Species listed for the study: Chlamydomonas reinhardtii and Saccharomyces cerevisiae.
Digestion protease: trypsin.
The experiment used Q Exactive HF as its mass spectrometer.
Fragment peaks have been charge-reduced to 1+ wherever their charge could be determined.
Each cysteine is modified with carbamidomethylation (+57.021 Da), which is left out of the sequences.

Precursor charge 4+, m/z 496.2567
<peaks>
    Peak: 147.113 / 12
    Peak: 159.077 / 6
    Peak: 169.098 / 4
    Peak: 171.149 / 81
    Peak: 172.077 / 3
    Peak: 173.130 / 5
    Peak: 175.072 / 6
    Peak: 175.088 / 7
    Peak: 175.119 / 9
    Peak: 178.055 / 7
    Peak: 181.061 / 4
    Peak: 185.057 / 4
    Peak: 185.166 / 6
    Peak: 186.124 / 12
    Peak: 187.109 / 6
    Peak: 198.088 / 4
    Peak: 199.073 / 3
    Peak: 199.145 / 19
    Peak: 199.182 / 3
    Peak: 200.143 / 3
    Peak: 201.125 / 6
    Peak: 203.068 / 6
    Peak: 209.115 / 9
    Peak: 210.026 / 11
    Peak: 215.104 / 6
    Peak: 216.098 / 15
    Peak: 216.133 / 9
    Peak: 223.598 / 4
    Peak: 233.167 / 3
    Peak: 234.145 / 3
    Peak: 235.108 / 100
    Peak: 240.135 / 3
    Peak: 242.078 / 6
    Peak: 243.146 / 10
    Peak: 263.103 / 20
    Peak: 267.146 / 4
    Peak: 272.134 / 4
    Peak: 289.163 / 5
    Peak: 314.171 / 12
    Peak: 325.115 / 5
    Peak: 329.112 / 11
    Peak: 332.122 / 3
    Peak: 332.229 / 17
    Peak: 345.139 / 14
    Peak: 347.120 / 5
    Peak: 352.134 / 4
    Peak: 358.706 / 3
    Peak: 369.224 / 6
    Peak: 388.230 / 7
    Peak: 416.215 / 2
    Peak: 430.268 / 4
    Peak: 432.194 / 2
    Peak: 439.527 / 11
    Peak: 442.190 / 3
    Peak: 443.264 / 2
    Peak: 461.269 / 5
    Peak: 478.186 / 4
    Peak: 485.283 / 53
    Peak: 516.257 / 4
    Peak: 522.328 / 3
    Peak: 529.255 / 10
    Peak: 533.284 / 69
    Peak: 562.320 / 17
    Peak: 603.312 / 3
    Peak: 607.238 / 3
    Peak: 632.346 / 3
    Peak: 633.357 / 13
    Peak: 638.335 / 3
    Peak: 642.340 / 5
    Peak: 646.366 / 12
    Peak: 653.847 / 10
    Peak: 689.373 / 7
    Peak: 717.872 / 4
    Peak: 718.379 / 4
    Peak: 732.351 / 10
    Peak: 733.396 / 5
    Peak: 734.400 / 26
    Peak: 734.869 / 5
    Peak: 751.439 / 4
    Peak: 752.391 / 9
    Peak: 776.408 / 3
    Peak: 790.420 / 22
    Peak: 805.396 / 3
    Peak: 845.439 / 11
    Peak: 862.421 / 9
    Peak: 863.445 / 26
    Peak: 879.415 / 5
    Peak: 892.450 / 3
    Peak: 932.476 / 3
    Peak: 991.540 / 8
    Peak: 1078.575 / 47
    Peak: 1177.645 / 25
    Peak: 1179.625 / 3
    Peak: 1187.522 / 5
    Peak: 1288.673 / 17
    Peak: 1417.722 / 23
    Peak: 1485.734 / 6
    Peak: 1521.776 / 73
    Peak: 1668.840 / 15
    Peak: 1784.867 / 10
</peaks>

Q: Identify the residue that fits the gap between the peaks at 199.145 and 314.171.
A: A difference of 115.026 is observed; it matches aspartate (D), residue mass 115.027.

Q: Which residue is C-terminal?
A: It is lysine (K).

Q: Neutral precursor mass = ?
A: Subtract 1.00728 from the m/z and multiply the result by 4: 1980.998 Da.

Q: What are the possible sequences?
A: VVDFSQEVSKETATEGKK [firm, 99%]

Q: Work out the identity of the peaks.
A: 147.113 y(1), 169.098 internal-VS-H2O, 171.149 a(2), 186.124 internal-GK, 187.109 internal-VS, 198.088 internal-SQ-H2O, 199.145 b(2), 215.104 internal-VD, 216.098 internal-SQ, 216.133 internal-SK, 235.108 internal-FS, 263.103 internal-DF, 314.171 b(3), 332.229 y(3), 345.139 internal-SQE, 358.706 y(7)-H2O^2+, 416.215 internal-TEGK, 443.264 y(4)-H2O, 461.269 y(4), 562.320 y(5), 633.357 y(6), 653.847 y(12)^2+, 717.872 y(13)^2+, 718.379 y(13)^2+ 13C, 734.400 y(7), 752.391 y(14)-H2O^2+, 845.439 y(8)-H2O, 863.445 y(8), 892.450 y(16)^2+, 991.540 y(9), 1078.575 y(10), 1177.645 y(11), 1288.673 y(12)-H2O, 1417.722 y(13)-NH3, 1521.776 y(14), 1668.840 y(15)

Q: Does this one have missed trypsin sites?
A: Yes, 2; the enzyme did not cut after K10 and K17.

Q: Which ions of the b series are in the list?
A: b2 and b3.

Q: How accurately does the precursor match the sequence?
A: A theoretical m/z of 496.2574 puts the error at -1.4 ppm.

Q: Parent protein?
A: Putative proline--tRNA ligase YHR020W (YHR020W, P38708, Saccharomyces cerevisiae), residues 141 to 158.